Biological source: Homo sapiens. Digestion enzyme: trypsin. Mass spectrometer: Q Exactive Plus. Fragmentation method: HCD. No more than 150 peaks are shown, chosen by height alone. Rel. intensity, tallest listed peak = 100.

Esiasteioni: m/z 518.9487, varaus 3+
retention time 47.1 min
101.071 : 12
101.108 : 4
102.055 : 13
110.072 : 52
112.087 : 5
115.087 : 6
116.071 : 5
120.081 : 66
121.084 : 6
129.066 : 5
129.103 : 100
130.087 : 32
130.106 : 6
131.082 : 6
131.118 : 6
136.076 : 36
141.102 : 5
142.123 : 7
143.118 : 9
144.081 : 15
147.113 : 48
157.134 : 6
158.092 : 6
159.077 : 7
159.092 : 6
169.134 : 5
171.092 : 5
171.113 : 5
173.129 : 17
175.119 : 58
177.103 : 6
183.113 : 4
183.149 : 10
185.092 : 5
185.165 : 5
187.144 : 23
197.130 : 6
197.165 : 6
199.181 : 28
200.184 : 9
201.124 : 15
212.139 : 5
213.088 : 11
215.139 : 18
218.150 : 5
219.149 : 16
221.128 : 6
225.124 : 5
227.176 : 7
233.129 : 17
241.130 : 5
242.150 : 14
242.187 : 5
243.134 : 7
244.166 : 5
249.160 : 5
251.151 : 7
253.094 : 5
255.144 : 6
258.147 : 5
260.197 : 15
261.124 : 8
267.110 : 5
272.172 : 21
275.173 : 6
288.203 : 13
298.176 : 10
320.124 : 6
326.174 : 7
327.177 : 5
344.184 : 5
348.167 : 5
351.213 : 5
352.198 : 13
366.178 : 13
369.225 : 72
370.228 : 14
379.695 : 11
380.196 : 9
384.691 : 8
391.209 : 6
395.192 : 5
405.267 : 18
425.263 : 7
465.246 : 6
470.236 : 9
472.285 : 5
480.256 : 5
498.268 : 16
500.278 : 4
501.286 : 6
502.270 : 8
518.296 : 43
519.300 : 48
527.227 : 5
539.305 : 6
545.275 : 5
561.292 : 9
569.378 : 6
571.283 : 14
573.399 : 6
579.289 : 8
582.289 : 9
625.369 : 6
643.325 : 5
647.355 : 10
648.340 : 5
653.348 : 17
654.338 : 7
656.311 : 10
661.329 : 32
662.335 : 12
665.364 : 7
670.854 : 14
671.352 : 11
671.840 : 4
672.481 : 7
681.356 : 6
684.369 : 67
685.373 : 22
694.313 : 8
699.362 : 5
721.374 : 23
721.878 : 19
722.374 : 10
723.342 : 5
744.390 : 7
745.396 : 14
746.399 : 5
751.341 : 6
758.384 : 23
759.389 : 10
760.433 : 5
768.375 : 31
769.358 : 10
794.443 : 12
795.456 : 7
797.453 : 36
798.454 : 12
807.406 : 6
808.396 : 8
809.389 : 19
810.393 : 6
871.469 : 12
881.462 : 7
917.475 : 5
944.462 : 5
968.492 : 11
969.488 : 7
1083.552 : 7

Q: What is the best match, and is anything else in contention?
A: ITTRPDLPYEPPR
Posterior probability: 0.99
Other candidates: nothing close

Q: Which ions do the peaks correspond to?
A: 102.06 -> immonium E; 112.09 -> immonium R-17; 136.08 -> immonium Y; 158.09 -> y1-17; 175.12 -> y1; 187.14 -> a2; 197.13 -> b2-18; 215.14 -> b2; 255.14 -> y2-17; 272.17 -> y2; 298.18 -> b3-18; 326.17 -> internal PDL; 351.21 -> y3-18; 352.20 -> y3-17; 369.23 -> y3; 370.23 -> y3 iso1; 379.70 -> y6^2; 380.20 -> y6^2 iso1; 470.24 -> internal TRPD; 472.29 -> b4; 480.26 -> y4-18; 498.27 -> y4; 643.33 -> y5-18; 661.33 -> y5; 662.34 -> y5 iso1; 670.85 -> y11^2; 671.35 -> y11^2 iso1; 684.37 -> b6; 685.37 -> b6 iso1; 721.37 -> y12^2; 721.88 -> y12^2 iso1; 722.37 -> y12^2 iso2; 758.38 -> y6; 759.39 -> y6 iso1; 797.45 -> b7; 798.45 -> b7 iso1; 871.47 -> y7; 968.49 -> y8-18; 969.49 -> y8-18 iso1; 1083.55 -> y9
Probably co-isolated: LDHVVTIIK (2+), giving 147.11 -> y1; 260.20 -> y2; 366.18 -> b3; 465.25 -> b4; 573.40 -> y5; 665.36 -> b6